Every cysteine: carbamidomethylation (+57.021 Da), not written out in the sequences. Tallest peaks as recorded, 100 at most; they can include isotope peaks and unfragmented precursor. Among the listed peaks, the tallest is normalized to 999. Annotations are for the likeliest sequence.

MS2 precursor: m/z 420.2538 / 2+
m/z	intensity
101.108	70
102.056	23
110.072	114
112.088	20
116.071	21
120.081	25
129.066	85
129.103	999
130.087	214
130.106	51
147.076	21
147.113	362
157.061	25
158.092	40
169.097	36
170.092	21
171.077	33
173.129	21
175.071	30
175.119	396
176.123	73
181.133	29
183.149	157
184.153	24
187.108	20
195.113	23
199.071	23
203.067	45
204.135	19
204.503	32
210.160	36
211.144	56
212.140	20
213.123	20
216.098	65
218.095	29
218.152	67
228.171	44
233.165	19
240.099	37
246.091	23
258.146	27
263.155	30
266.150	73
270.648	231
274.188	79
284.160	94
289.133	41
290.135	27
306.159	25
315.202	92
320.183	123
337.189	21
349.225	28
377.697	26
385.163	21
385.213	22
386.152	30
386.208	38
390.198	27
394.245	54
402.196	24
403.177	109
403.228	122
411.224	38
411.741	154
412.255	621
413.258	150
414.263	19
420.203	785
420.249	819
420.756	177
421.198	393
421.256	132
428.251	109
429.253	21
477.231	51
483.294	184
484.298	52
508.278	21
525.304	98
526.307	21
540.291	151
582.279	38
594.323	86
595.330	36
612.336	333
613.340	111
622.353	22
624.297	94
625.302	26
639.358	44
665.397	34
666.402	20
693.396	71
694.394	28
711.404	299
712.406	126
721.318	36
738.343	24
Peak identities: y1-18 at 129.103 | y4 at 412.255 | y1 at 147.113 | y6 at 612.336 | y7 at 711.404 | y1-17 at 130.087 | y5 at 483.294 | parent-17^2 at 411.741 | y4 M+1 at 413.258 | y7 M+1 at 712.406 | y6 M+1 at 613.340 | b4 at 428.251 | b5 at 525.304 | y3 at 315.202 | y6-18 at 594.323 | APP internal at 266.150 | b7 at 693.396 | a1 at 101.108 | y2 at 218.152 | b2-17 at 211.144 | y4-18 at 394.245 | y5 M+1 at 484.298 | y1-18 M+1 at 130.106 | b2 at 228.171 | b4-17 at 411.224 | b2-18 at 210.160 | AP internal at 169.097 | y6-18 M+1 at 595.330 | a7 at 665.397 | b5^2 at 263.155 | b7 M+1 at 694.394 | PP internal at 195.113 | imm. E at 102.056 | b6 at 622.353 | b5-17 at 508.278 | b4 M+1 at 429.253 | APPA internal at 337.189 | b5 M+1 at 526.307 | a7 M+1 at 666.402 | y4 M+2 at 414.263
Top candidate: KVEAPPAK [very strong]
PTMs: none
Elemental formula: C38H66N10O11
Calculated mass: 838.4913 Da
Precursor error: +2.1 ppm
Protein match: Titin (TTN, Q8WZ42)
Species: Homo sapiens

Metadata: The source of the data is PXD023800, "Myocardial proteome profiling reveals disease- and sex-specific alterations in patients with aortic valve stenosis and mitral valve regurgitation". Sample species: Homo sapiens. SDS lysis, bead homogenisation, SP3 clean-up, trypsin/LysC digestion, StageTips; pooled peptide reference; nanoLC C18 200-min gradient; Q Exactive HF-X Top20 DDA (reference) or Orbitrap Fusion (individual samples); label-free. The sample: run type: pooled QC; method: Q Exactive HF-X, label-free data-dependent acquisition, unfractionated. The digesting enzyme was trypsin. Fragmented by HCD.